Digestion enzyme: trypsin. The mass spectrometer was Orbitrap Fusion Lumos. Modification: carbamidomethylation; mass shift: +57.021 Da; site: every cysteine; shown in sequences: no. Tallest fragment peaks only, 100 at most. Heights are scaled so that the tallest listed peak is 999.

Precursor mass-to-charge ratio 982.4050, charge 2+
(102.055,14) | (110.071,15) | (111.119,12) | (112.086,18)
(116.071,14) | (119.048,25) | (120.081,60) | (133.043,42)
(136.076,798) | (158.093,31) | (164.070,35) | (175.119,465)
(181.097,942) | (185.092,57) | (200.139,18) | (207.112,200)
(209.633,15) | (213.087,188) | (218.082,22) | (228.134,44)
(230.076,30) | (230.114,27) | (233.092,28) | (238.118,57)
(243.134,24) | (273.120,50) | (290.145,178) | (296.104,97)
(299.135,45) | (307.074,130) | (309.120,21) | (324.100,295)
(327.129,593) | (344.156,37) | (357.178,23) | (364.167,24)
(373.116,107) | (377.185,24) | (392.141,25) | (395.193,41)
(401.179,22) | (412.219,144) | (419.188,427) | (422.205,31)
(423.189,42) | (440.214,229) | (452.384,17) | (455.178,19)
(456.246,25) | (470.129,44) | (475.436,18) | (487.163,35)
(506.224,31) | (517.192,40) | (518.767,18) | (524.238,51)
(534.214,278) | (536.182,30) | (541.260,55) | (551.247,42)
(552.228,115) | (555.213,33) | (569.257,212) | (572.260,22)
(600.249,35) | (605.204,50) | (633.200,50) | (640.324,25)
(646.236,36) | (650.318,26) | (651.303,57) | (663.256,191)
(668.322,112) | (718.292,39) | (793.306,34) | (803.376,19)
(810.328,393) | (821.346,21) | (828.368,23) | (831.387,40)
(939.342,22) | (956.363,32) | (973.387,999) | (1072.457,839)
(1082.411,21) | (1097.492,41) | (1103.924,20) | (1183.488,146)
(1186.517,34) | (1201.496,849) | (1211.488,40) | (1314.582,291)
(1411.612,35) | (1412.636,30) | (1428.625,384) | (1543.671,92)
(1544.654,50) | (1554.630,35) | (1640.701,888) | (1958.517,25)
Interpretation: YCPDNLEVYFEDEDR (near certain, 99%)
Molecular formula: C85H118N20O32S | Calculated monoisotopic mass: 1962.7942 Da | Precursor error: +0.6 ppm | Cleavages seen: 12 of 14 | Order taken from the database: Y1-C2, P3-D4
Peaks accounted for:
175.119	y1
290.145	y2
419.188	y3
534.214	y4
663.256	y5
810.328	y6
973.387	y7
1072.457	y8
1201.496	y9
1314.582	y10
1428.625	y11
1640.701	y13
324.100	b2
536.182	b4
158.093	y1-NH3
273.120	y2-NH3
401.179	y3-H2O
517.192	y4-NH3
646.236	y5-NH3
793.306	y6-NH3
956.363	y7-NH3
1183.488	y9-H2O
633.200	b5-NH3
296.104	a2
185.092	int PD-CO
200.139	int NL-CO
213.087	int PD
228.134	int NL
230.076	int DN
243.134	int LE
327.129	int PDN
357.178	int NLE
373.116	int CPD
392.141	int FED
440.214	int PDNL
456.246	int NLEV
487.163	int CPDN
569.257	int PDNLE
668.322	int PDNLEV
102.055	E immonium
112.086	R-NH3 immonium
120.081	F immonium
133.043	C(cam) immonium
136.076	Y immonium